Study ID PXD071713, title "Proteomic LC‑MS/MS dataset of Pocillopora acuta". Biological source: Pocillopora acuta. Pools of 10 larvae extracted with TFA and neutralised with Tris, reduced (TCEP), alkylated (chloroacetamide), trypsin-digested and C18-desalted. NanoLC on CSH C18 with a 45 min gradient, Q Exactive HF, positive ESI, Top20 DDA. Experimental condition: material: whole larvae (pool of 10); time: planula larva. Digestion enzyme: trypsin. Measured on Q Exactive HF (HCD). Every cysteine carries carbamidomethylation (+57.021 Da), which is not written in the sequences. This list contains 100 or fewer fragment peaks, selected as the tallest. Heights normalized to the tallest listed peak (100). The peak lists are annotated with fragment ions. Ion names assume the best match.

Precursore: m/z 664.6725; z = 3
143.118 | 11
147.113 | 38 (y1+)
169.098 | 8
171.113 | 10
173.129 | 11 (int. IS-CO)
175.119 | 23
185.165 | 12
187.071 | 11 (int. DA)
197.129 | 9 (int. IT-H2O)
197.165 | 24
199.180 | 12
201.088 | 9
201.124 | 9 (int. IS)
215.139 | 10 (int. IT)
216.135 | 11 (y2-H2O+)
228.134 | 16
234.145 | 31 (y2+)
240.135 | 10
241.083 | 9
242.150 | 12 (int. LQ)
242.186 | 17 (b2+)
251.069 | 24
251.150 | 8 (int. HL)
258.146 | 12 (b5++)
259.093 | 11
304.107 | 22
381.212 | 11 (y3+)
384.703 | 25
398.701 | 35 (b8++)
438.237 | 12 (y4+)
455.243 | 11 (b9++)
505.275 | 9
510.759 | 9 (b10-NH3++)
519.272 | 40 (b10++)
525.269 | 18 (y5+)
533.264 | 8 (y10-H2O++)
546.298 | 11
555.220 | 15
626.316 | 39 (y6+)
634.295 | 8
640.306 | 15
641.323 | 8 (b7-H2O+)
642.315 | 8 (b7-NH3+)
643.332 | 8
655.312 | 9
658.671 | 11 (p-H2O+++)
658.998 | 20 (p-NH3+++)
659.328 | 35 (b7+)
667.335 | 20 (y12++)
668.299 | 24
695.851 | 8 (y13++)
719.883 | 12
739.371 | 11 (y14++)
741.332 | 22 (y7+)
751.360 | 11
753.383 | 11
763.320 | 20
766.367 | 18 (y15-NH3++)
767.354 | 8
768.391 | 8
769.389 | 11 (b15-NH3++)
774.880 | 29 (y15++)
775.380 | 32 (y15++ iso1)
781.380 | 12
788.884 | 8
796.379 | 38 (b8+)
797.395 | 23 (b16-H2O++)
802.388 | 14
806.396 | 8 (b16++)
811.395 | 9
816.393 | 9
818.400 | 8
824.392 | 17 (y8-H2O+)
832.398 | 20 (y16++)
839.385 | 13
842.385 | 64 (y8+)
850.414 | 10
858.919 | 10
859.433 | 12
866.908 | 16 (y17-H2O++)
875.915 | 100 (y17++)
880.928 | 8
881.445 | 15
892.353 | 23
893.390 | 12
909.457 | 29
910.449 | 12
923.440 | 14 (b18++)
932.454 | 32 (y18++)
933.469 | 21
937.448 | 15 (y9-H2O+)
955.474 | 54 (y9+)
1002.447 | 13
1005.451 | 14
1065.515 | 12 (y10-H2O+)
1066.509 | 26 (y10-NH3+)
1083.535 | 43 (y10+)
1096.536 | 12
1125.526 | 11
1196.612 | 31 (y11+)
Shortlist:
#1 KISDASGHLQITDTSGFSK [tentative]
#2 KLSDASGHLQITDTSGFSK [tentative]